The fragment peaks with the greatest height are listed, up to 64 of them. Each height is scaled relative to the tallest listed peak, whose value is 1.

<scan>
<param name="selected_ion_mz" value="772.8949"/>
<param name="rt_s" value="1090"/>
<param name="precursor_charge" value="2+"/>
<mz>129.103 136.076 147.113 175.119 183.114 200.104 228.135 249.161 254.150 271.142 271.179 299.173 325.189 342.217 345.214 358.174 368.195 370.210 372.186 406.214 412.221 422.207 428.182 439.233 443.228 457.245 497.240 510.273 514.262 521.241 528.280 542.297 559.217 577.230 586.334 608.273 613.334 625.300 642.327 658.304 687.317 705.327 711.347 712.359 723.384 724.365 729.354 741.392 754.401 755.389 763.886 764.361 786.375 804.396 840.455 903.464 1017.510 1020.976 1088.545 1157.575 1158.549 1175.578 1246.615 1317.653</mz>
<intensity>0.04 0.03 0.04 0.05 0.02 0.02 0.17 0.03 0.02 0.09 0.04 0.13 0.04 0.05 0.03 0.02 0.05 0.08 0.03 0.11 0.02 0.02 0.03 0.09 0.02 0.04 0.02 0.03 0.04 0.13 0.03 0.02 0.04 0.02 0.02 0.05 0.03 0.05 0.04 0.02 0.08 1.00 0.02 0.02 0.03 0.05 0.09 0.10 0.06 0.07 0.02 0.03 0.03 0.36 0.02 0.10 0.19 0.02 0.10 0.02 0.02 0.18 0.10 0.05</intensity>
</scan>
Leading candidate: GAVAASANVVPSN[+0.9840]GAMK - secure
Calculated monoisotopic mass: 1543.7664 Da
Precursor mass error: +5.7 ppm
Matched intensity: 78%
Bonds covered: 12 of 16
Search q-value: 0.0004
Taxon: Nitratidesulfovibrio vulgaris
Assigned peaks:
y1: 147.113
y4: 406.214
y5: 521.241
y6: 608.273
y7: 705.327
y8: 804.396
y9: 903.464
y10: 1017.510
y11: 1088.545
y12: 1175.578
y13: 1246.615
y14: 1317.653
b3: 228.135
b4: 299.173
b5: 370.210
b6: 457.245
b7: 528.280
b8: 642.327
b9: 741.392
b10: 840.455
y1-H2O: 129.103
y7-H2O: 687.317
y9-H2O++: 443.228
y12-H2O: 1157.575
y12-NH3: 1158.549
b6-H2O: 439.233
b7-H2O: 510.273
b8-NH3: 625.300
b9-H2O: 723.384
b9-NH3: 724.365
a4: 271.179
a5: 342.217
parent-H2O++: 763.886
PSN[+0.9840]GA internal: 428.182
PSN[+0.9840]GAM internal: 559.217

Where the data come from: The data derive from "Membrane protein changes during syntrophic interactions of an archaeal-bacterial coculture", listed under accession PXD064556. The study covers Nitratidesulfovibrio vulgaris str. Hildenborough and Methanococcus maripaludis S2. Sample conditions: material: whole cells; medium: CCMA medium, anaerobic, 37 °C; time: stationary phase. The peptides result from digestion with trypsin. Measured on Orbitrap Exploris 480 (HCD).